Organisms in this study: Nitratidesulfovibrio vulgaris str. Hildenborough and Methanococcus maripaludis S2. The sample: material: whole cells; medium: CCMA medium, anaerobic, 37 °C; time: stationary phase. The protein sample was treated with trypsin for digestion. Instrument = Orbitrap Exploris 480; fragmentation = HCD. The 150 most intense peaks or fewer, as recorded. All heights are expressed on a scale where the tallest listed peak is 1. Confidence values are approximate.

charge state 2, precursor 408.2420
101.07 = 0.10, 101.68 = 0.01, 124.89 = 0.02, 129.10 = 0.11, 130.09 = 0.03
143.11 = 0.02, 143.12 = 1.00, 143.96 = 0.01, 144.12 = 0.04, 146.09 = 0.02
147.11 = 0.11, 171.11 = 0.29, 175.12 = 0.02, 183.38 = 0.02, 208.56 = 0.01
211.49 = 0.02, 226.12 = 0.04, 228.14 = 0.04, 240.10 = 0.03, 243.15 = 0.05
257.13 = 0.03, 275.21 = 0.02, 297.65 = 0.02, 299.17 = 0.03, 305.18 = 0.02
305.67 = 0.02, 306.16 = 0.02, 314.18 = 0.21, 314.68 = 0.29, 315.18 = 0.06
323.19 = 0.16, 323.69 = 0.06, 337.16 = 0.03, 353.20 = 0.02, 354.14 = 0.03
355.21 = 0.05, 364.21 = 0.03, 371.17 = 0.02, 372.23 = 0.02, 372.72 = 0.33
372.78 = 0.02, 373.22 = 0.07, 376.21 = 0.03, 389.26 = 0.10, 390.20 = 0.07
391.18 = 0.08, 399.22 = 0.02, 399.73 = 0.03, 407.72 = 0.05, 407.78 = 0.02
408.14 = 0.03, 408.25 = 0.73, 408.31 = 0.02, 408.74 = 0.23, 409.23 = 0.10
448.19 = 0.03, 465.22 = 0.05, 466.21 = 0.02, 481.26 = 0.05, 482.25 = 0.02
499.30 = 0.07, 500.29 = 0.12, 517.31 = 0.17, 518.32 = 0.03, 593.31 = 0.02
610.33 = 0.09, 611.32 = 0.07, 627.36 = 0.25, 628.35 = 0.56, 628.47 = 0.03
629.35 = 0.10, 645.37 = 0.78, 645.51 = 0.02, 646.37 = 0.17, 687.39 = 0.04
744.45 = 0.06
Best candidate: AVQQNKK
Match probability: 0.99
Modified residues: none
Precursor mass error: +4.1 ppm
Explained intensity: 73%
Protein's organism: Nitratidesulfovibrio vulgaris
Observed mass: 814.469 Da
Order taken from the database: none
Peaks accounted for: 143.12 -> a2; 645.37 -> y5; 408.25 -> parent++; 628.35 -> y5-NH3; 372.72 -> y6++; 314.68 -> y5-NH3++; 171.11 -> b2; 517.31 -> y4; 646.37 -> y5 isotope; 323.19 -> y5++; 500.29 -> y4-NH3; 147.11 -> y1; 129.10 -> y1-H2O; 389.26 -> y3; 101.07 -> imm. Q; 629.35 -> y5-NH3 isotope; 373.22 -> y6++ isotope; 499.30 -> y4-H2O; 744.45 -> y6; 315.18 -> y5-NH3++ isotope; 144.12 -> a2 isotope; 399.73 -> parent-NH3++; 130.09 -> y1-NH3; 364.21 -> y6-NH3++; 518.32 -> y4 isotope; 257.13 -> QQ internal; 299.17 -> b3; 371.17 -> QQN internal; 275.21 -> y2; 372.23 -> y3-NH3